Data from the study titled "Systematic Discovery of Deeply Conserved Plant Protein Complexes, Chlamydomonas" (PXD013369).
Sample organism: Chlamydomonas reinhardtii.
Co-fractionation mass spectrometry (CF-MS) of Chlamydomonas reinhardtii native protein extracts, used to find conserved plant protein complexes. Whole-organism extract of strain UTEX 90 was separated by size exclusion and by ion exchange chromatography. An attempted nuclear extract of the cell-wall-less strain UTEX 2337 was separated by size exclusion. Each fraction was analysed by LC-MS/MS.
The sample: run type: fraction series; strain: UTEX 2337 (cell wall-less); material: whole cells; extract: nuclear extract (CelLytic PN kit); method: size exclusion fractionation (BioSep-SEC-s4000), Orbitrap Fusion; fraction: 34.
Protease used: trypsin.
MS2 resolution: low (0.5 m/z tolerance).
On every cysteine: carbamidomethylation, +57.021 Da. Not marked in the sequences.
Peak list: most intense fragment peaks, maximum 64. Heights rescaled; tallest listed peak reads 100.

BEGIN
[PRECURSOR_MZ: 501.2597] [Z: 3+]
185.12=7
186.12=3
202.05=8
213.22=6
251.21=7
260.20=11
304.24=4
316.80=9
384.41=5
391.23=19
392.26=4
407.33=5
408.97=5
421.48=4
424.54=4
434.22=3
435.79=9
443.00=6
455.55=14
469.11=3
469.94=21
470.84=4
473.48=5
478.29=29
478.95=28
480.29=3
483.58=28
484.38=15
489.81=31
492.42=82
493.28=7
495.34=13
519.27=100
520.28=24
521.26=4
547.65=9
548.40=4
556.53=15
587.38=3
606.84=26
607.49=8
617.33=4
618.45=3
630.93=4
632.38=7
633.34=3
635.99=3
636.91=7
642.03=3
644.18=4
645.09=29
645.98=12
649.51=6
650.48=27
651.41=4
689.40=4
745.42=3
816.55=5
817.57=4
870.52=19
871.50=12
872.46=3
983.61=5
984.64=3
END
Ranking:
#1 VLVHSYNGIQSER | 0.99
Mods: none | Elemental formula: C65H104N20O21 | Calculated mass: 1500.7685 Da | Precursor mass error: -7.5 ppm | Intensity explained: 51% | Cleavages seen: 6 of 12 | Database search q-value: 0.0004 | Order not shown by the fragments: V1-L2, V3-N7, E12-R13
Fragment assignments:
- 304.24: y2
- 391.23: y3
- 519.27: y4
- 260.20: y4++
- 632.38: y5
- 316.80: y5++
- 689.40: y6
- 213.22: b2
- 407.33: b7++
- 870.52: b8
- 435.79: b8++
- 983.61: b9
- 492.42: b9++
- 556.53: b10++
- 185.12: a2
- 483.58: b9-H2O++ or y8++
- 495.34: prec-H2O+++
- 392.26: y3 isotope
- 520.28: y4 isotope
- 633.34: y5 isotope
- 871.50: b8 isotope
- 984.64: b9 isotope